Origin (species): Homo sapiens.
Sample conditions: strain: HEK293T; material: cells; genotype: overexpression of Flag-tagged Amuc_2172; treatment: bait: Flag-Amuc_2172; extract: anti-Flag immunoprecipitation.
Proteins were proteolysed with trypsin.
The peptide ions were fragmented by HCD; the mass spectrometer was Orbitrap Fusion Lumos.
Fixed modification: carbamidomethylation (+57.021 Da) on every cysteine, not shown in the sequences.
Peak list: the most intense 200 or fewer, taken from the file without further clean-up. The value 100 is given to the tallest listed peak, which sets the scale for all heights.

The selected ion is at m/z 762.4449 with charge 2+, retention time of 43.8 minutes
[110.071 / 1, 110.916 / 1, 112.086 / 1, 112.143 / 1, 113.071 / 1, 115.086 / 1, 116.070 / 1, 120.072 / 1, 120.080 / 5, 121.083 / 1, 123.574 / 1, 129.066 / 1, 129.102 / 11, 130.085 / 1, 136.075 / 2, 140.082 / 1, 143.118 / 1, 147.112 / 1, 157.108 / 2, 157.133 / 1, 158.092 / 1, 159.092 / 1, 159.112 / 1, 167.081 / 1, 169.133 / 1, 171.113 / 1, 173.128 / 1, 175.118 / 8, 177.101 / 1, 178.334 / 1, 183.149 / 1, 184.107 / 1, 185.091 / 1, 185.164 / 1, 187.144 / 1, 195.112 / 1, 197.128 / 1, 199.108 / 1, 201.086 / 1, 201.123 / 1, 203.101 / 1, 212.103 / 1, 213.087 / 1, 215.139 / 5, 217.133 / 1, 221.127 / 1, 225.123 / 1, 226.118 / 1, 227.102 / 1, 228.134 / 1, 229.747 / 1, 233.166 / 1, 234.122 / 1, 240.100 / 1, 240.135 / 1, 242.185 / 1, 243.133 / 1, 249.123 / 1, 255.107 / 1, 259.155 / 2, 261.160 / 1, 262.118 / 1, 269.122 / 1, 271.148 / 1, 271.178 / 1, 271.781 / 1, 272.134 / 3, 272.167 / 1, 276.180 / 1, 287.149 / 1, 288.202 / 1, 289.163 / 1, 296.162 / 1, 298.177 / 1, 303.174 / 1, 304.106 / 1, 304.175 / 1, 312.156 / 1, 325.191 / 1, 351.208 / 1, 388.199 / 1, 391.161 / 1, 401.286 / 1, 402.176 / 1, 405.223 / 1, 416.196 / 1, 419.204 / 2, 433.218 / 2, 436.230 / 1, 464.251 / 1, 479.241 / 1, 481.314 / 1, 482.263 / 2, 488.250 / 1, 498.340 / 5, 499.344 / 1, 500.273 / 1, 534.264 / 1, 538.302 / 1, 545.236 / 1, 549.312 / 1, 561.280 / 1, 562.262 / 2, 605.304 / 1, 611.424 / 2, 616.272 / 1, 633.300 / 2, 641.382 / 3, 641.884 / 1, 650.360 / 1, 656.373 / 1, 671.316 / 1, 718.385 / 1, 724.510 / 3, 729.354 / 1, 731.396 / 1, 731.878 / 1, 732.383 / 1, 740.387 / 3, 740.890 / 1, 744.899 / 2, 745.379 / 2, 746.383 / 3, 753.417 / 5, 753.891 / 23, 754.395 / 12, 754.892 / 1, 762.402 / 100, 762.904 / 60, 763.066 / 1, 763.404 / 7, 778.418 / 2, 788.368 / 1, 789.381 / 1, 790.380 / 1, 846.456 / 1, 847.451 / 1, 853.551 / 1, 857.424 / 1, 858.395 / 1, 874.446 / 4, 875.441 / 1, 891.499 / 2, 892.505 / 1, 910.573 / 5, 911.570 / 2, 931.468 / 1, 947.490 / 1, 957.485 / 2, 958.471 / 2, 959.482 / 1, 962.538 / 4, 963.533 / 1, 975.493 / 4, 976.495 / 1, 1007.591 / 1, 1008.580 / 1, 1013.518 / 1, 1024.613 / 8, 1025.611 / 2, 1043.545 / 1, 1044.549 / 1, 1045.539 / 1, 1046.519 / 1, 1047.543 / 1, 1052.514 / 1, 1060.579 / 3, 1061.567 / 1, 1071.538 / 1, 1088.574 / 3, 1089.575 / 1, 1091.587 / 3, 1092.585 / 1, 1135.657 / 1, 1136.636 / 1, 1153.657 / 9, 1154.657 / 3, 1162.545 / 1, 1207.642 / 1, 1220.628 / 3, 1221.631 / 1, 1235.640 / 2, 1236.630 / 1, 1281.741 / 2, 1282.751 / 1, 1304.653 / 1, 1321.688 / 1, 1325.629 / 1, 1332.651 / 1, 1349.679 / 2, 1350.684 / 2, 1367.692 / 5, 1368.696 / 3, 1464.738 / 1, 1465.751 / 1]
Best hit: ELKENGELLPILR
Reliability: 0.99
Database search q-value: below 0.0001
Protein match: Glutaredoxin-3 (GLRX3, O76003)
Location: 320-332
Observed mass: 1522.875 Da
Order taken from the database: E1-L2
Fragment annotation:
mz,ion
112.086,R-17 immonium
157.108,y1-18
158.092,y1-17
175.118,y1
215.139,a2
225.123,b2-18
243.133,b2
271.178,y2-17
288.202,y2
401.286,y3
481.314,y4-17
482.263,b4-18
498.340,y4
499.344,y4 isotope
500.273,b4
611.424,y5
641.382,y11^2+
641.884,y11^2+ isotope
724.510,y6
853.551,y7
910.573,y8
911.570,y8 isotope
1007.591,y9-17
1024.613,y9
1025.611,y9 isotope
1135.657,y10-18
1136.636,y10-17
1153.657,y10
1154.657,y10 isotope
1281.741,y11
1282.751,y11 isotope